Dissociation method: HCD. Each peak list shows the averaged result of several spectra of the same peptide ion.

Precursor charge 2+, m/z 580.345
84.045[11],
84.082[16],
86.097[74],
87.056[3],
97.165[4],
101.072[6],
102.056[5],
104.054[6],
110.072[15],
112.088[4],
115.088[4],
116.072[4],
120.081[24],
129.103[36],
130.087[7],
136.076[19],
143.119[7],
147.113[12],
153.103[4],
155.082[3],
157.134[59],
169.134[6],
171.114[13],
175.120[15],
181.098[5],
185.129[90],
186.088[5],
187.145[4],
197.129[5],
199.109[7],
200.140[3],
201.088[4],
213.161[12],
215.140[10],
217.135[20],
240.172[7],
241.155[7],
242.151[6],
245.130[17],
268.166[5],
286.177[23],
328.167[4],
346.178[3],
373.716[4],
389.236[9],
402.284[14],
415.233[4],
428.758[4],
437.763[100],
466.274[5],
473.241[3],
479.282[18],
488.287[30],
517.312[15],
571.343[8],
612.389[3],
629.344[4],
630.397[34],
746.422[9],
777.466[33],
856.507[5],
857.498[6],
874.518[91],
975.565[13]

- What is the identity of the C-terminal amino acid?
  Lysine, symbol K.

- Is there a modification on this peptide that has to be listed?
  No modifications to list.

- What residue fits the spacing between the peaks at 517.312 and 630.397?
  The gap amounts to 113.085; the matching residue is leucine or isoleucine (L/I) at residue mass 113.084.

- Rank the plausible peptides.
  ALTPFIDRVK 99%

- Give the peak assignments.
  437.763 = y7++; 874.518 = y7; 185.129 = b2; 86.097 = imm. L/I; 157.134 = a2; 129.103 = y1-H2O; 630.397 = y5; 777.466 = y6; 488.287 = y8++; 120.081 = imm. F; 286.177 = b3; 217.135 = int PF-CO; 479.282 = y8-H2O++; 245.130 = int PF; 84.082 = imm. K-NH3; 517.312 = y4; 402.284 = y3; 171.114 = int TP-CO; 975.565 = y8; 147.113 = y1; 215.140 = int LT; 389.236 = y6++; 571.343 = p-H2O++; 199.109 = int TP; 130.087 = y1-NH3; 857.498 = y7-NH3; 197.129 = int LT-H2O; 181.098 = int TP-H2O; 856.507 = y7-H2O; 268.166 = b3-H2O; 428.758 = y7-H2O++; 328.167 = int TPF-H2O; 629.344 = int PFIDR; 187.145 = int LT-CO; 112.088 = imm. R-NH3; 346.178 = int TPF; 473.241 = int PFID; 612.389 = y5-H2O

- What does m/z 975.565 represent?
  The identity of the m/z 975.565 peak is y8: the last 8 residues (TPFIDRVK), charge 1+.

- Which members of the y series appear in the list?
  y1, y3, y4, y5, y6, y7 and y8.

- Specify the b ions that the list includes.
  b2 and b3.